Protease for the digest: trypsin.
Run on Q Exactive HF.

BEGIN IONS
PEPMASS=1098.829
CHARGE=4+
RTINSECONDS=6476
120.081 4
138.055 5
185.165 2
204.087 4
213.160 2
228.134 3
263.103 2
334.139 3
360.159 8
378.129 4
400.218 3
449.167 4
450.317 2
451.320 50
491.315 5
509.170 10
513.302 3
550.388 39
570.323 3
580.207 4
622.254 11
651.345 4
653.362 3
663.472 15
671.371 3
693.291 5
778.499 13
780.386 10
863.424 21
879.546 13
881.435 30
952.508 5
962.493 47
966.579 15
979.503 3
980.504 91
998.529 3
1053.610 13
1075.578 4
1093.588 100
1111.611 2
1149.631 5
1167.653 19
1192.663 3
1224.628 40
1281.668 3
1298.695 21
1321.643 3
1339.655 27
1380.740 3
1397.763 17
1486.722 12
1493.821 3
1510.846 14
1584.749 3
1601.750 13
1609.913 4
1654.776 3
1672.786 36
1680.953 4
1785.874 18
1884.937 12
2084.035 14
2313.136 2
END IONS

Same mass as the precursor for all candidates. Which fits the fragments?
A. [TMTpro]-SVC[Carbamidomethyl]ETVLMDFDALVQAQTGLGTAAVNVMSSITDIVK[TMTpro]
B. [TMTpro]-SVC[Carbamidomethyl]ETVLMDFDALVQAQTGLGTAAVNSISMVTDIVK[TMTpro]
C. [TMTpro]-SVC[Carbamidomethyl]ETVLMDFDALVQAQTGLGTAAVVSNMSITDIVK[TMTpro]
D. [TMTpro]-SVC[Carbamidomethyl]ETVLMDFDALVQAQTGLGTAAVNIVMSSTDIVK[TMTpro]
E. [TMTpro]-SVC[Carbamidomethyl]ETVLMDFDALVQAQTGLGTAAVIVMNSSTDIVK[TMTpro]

Candidate E. Count of matched b and y ions: 23 for A, 23 for B, 23 for C, 25 for D and 28 for E.

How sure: very strong
What each peak is: 120.081 (immonium F) | 185.165 (VL-CO internal) | 213.160 (VL internal) | 228.134 (VQ internal) | 263.103 (DF internal) | 334.139 (FDA internal) | 360.159 (LMD internal) | 378.129 (DFD internal) | 400.218 (QTGL internal) | 449.167 (DFDA internal) | 451.320 (y1) | 491.315 (b2) | 509.170 (MDFD internal) | 550.388 (y2) | 651.345 (b3) | 663.472 (y3) | 778.499 (y4) | 780.386 (b4) | 863.424 (b5-H2O) | 879.546 (y5) | 881.435 (b5) | 952.508 (a6) | 962.493 (b6-H2O) | 966.579 (y6) | 980.504 (b6) | 1053.610 (y7) | 1075.578 (b7-H2O) | 1093.588 (b7) | 1167.653 (y8) | 1224.628 (b8) | 1281.668 (y9-NH3) | 1298.695 (y9) | 1321.643 (b9-H2O) | 1339.655 (b9) | 1380.740 (y10-NH3) | 1397.763 (y10) | 1486.722 (b10) | 1493.821 (y11-NH3) | 1510.846 (y11) | 1601.750 (b11) | 1609.913 (y12) | 1654.776 (b12-H2O) | 1672.786 (b12) | 1680.953 (y13) | 1785.874 (b13) | 1884.937 (b14) | 2084.035 (b16) | 2313.136 (b18)